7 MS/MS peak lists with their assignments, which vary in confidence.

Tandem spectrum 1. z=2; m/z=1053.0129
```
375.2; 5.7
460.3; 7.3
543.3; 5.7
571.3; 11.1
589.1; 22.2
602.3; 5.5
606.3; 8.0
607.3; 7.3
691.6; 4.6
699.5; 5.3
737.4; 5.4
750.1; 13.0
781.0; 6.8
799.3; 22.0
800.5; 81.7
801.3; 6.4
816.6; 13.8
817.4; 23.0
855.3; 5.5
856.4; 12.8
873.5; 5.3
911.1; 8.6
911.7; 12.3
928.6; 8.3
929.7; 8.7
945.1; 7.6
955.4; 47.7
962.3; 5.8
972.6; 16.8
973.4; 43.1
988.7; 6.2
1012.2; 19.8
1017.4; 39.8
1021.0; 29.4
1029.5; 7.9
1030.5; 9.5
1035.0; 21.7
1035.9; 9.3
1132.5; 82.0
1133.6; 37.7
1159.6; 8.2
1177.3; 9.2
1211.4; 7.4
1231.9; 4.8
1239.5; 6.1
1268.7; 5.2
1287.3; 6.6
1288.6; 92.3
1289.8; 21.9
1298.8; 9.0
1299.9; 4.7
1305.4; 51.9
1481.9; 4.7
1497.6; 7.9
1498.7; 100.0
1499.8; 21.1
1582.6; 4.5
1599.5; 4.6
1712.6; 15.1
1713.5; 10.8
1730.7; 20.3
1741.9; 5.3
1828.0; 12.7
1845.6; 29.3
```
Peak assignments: [(375.2, "y(3) +DIK"), (602.3, "y(5) +NI"), (800.5, "y(7) +PT"), (928.6, "y(8) +Q"), (1132.5, "y(10) +GF"), (1288.6, "y(12) +GV"), (1498.7, "y(14) +PI"), (750.1, "y(14)^2+"), (1741.9, "y(17) +GGE"), (945.1, "y(18)^2+ +M(ox)"), (988.7, "y(19)^2+ +S"), (817.4, "b(8)"), (973.4, "b(10) +GV"), (1030.5, "b(11) +G"), (1177.3, "b(12) +F"), (1305.4, "b(13) +Q"), (1730.7, "b(17)"), (1845.6, "b(18) +D"), (1481.9, "y(14)-NH3"), (589.1, "b(6)-H2O"), (799.3, "b(8)-H2O"), (856.4, "b(9)-H2O"), (955.4, "b(10)-H2O"), (1012.2, "b(11)-H2O"), (1159.6, "b(12)-H2O"), (1599.5, "b(16)-H2O"), (1712.6, "b(17)-H2O"), (801.3, "y(7) M+1"), (1133.6, "y(10) M+1"), (1289.8, "y(12) M+1"), (1499.8, "y(14) M+1"), (1713.5, "b(17)-H2O M+1")]
Best match: Q(deam)SM(ox)GGEPIGVGFQPTNIDIK
Estimated confidence: 0.98
Calculated monoisotopic mass: 2104.0147 Da
Explained intensity: 73%
Observed mass: 2104.011 Da

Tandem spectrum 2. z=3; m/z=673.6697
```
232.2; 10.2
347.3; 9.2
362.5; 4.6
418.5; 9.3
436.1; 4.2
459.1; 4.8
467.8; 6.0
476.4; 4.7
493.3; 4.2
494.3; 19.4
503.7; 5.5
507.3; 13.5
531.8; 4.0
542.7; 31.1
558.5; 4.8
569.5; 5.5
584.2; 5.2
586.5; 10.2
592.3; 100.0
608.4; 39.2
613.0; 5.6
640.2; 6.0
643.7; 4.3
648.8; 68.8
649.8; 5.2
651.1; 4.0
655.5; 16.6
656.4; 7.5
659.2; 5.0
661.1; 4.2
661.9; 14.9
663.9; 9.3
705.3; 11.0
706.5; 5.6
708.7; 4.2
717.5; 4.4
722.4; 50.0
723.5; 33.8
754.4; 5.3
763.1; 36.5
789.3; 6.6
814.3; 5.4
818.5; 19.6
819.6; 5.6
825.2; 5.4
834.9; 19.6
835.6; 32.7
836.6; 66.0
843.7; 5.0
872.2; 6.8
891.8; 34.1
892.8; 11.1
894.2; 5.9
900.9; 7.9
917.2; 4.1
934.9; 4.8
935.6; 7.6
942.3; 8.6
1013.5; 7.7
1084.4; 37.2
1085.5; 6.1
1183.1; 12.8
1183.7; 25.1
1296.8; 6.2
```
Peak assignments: [(232.2, "y(2) +GR"), (347.3, "y(3) +D"), (494.3, "y(4) +F"), (608.4, "y(5) +N"), (836.6, "y(7) +IN(deam)"), (935.6, "y(8) +V"), (717.5, "y(14)^2+"), (586.5, "b(7)"), (814.3, "b(9) +VE"), (942.3, "b(11) +GA"), (1013.5, "b(12) +A"), (507.3, "b(12)^2+"), (542.7, "b(13)^2+ +A"), (1183.7, "b(14) +V"), (592.3, "b(14)^2+"), (1296.8, "b(15) +I"), (648.8, "b(15)^2+"), (476.4, "y(4)-H2O"), (705.3, "y(6)-H2O"), (818.5, "y(7)-H2O"), (754.4, "b(17)-H2O^2+"), (819.6, "y(7)-H2O M+1")]
Best match: FAGGPGVVEGAAAVIN(deam)NFDGR
Estimated confidence: 0.90
Not ruled out: FAGGPGVVEGAAAVINN(deam)FDGR 0.05
Calculated monoisotopic mass: 2017.9858 Da
Explained intensity: 50%
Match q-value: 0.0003
Observed mass: 2017.987 Da

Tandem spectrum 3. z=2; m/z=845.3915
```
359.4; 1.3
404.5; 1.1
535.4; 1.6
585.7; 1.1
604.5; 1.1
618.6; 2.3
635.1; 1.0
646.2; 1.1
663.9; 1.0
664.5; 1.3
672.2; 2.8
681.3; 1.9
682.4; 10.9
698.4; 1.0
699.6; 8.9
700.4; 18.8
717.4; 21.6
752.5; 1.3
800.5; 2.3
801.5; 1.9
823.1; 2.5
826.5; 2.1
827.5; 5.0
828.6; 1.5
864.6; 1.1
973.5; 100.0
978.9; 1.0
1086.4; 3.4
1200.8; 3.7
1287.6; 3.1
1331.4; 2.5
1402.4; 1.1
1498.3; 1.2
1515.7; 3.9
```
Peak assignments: [(618.6, "y(5)"), (973.5, "y(8) +PE(me)D"), (1086.4, "y(9) +I"), (1200.8, "y(10) +N"), (1287.6, "y(11) +S"), (717.4, "b(7)"), (1331.4, "b(12)"), (1515.7, "b(14) +AI"), (700.4, "b(7)-NH3")]
Best match: GESESNIPE(me)DC(cam)VAIR
Estimated confidence: 0.70
Not ruled out: GESESNIPED(me)C(cam)VAIR 0.15; something unlisted 0.15
Observed mass: 1688.768 Da

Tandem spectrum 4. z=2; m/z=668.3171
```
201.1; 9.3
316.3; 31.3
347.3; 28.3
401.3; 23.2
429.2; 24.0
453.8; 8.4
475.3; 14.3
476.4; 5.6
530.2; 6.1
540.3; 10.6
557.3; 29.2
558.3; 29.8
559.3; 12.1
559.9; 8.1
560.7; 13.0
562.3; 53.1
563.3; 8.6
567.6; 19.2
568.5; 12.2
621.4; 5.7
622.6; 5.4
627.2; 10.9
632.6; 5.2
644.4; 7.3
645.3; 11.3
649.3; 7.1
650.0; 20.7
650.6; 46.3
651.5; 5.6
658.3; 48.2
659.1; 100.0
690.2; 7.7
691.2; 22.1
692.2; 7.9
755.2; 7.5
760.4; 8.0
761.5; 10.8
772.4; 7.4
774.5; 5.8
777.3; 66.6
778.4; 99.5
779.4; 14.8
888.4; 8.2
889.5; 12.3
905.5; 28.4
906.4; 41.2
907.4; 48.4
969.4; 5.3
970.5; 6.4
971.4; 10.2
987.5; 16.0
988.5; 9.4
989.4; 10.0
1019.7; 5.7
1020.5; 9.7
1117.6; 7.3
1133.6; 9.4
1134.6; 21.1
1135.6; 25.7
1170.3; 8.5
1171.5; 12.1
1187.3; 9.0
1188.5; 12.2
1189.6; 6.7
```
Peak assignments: [(347.3, "y(3) +SLK"), (475.3, "y(4) +Q"), (562.3, "y(5) +S"), (778.4, "y(7) +SQ(deam)"), (907.4, "y(8) +Q(deam)"), (1020.5, "y(9) +L"), (1135.6, "y(10) +D"), (201.1, "b(2) +AE"), (316.3, "b(3) +D"), (429.2, "b(4) +L"), (558.3, "b(5) +Q(deam)"), (645.3, "b(6) +S"), (774.5, "b(7) +Q(deam)"), (989.4, "b(9) +SQ"), (760.4, "y(7)-H2O"), (889.5, "y(8)-H2O"), (1117.6, "y(10)-H2O"), (540.3, "b(5)-H2O"), (627.2, "b(6)-H2O"), (971.4, "b(9)-H2O"), (1171.5, "b(11)-H2O"), (401.3, "a(4)"), (530.2, "a(5)"), (659.1, "precursor-H2O^2+"), (476.4, "y(4) M+1"), (559.3, "b(5) M+1"), (563.3, "y(5) M+1"), (779.4, "y(7) M+1")]
Best match: AEDLQ(deam)SQ(deam)SQSLK
Estimated confidence: 0.80
Not ruled out: AEDLQ(deam)SQSQ(deam)SLK 0.10
Observed mass: 1334.620 Da

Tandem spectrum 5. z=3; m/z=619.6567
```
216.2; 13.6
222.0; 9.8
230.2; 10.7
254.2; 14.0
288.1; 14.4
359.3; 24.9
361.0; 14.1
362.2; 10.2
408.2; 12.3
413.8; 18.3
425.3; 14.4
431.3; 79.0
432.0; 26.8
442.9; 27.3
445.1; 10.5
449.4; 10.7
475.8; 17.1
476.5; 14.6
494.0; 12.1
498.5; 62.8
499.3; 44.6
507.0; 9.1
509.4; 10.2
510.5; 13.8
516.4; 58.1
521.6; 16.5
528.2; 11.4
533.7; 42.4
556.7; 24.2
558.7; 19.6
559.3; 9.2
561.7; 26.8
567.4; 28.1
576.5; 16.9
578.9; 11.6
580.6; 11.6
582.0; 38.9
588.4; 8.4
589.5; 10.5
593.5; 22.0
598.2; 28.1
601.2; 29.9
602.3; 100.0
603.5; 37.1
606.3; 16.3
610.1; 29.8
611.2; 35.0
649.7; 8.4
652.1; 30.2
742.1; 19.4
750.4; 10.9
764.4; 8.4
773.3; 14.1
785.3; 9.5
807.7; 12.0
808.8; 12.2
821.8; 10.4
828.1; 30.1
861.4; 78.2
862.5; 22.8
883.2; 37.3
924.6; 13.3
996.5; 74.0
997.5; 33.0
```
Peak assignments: [(288.1, "y(2) +LR"), (359.3, "y(3) +A"), (764.4, "y(6) +DFE(me)"), (861.4, "y(7) +P"), (431.3, "y(7)^2+"), (516.4, "y(9)^2+ +GL"), (601.2, "y(11)^2+ +GL"), (652.1, "y(12)^2+ +T"), (807.7, "y(15)^2+ +DPV"), (413.8, "b(8)^2+"), (996.5, "b(10) +GL"), (216.2, "a(2)"), (862.5, "y(7) M+1"), (997.5, "b(10) M+1")]
Best match: GWDPVTGLGLPDFE(me)ALR
Estimated confidence: 0.75
Not ruled out: GWDPVTGLGLPD(me)FEALR 0.10; something unlisted 0.15
Observed mass: 1855.948 Da

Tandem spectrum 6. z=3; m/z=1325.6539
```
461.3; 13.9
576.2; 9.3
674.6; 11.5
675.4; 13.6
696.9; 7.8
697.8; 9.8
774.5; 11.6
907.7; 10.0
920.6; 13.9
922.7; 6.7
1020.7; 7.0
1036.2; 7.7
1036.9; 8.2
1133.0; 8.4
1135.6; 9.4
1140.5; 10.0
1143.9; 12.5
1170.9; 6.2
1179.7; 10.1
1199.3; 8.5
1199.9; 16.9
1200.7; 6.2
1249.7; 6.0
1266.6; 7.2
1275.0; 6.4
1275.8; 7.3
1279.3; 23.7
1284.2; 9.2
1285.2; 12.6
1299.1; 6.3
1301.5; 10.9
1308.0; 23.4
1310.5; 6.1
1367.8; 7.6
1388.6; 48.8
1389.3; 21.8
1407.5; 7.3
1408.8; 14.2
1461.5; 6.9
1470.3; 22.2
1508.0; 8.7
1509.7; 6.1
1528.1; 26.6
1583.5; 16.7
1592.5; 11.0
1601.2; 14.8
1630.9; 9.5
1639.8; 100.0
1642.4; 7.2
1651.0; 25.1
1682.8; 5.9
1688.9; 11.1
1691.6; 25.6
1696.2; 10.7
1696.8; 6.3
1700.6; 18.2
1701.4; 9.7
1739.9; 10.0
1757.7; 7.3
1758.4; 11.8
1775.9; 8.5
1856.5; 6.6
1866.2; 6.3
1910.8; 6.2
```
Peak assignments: [(461.3, "y(4)"), (675.4, "y(6) +VN(deam)"), (774.5, "y(7) +V"), (1020.7, "y(9) +VF"), (1135.6, "y(10) +D"), (1408.8, "y(13) +EGS"), (1508.0, "y(14) +V"), (1143.9, "y(23)^2+"), (1179.7, "y(24)^2+ +A"), (1388.6, "y(28)^2+"), (1470.3, "y(29)^2+ +Y"), (1639.8, "y(32)^2+ +PLE"), (1696.2, "y(33)^2+ +L"), (907.7, "b(8)"), (1688.9, "b(15)"), (1775.9, "b(16) +S"), (1140.5, "b(22)^2+"), (1284.2, "b(25)^2+ +STV"), (1528.1, "b(30)^2+"), (1601.2, "b(31)^2+ +F"), (1651.0, "b(32)^2+ +V"), (1700.6, "b(33)^2+ +V"), (1249.7, "y(26)-H2O^2+"), (1630.9, "y(32)-H2O^2+"), (1592.5, "b(31)-H2O^2+"), (1691.6, "b(33)-H2O^2+")]
Best match: LKNDILPLEYPYGTASTTGGSTSTVEGSDVFVVN(deam)GQTR
Estimated confidence: 0.85
Not ruled out: something unlisted 0.15
Calculated monoisotopic mass: 3973.9433 Da
Explained intensity: 56%
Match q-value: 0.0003
Observed mass: 3973.940 Da

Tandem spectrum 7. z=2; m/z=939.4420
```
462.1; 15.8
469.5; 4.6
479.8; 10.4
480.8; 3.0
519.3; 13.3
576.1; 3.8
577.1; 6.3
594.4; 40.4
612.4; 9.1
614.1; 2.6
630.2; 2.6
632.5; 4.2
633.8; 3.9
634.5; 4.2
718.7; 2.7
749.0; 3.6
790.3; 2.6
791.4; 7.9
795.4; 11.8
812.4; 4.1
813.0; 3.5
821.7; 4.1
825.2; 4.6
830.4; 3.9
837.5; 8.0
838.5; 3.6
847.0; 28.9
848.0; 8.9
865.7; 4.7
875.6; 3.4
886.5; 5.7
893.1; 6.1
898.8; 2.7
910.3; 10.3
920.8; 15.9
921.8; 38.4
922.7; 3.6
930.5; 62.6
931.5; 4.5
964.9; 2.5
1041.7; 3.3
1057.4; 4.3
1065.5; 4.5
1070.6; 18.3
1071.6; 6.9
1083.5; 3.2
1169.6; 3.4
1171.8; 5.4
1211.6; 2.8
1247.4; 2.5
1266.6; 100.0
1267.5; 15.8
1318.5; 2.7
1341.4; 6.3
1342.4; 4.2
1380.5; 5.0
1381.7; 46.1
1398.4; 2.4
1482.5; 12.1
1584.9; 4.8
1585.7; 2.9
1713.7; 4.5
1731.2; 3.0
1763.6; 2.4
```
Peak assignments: [(462.1, "y(3) +WEK"), (519.3, "y(4) +G"), (632.5, "y(5) +L"), (795.4, "y(6) +Y"), (910.3, "y(7) +D"), (1070.6, "y(8) +C(cam)"), (1169.6, "y(9) +V"), (1266.6, "y(10) +P"), (1381.7, "y(11) +N(deam)"), (1482.5, "y(12) +T"), (847.0, "y(14)^2+ +PL"), (875.6, "y(15)^2+ +G"), (612.4, "b(6)"), (1083.5, "b(10)"), (594.4, "b(6)-H2O"), (790.3, "b(8)-H2O"), (791.4, "b(8)-NH3"), (1065.5, "b(10)-H2O"), (1584.9, "b(14)-H2O"), (1713.7, "b(15)-H2O"), (930.5, "precursor-H2O^2+"), (1071.6, "y(8) M+1"), (1267.5, "y(10) M+1")]
Best match: QGPLTN(deam)PVC(cam)DYLGWEK
Estimated confidence: 0.98
Calculated monoisotopic mass: 1876.8666 Da
Explained intensity: 66%
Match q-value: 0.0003
Observed mass: 1876.869 Da

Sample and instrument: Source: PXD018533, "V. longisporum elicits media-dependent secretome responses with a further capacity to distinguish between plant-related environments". This one is from Verticillium longisporum. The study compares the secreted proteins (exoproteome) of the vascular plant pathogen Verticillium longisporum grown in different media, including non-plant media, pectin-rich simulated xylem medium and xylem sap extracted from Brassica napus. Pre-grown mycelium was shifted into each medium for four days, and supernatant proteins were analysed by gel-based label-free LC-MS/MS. Sample conditions: strain: Vl43; material: culture supernatant (exoproteome); medium: simulated xylem medium; time: 4 days in test medium after 4 days pre-culture. Proteins were digested with trypsin. Mass spectrometer LTQ Orbitrap Velos, fragmentation CID. The fragment scans are low resolution (about ±0.5 m/z).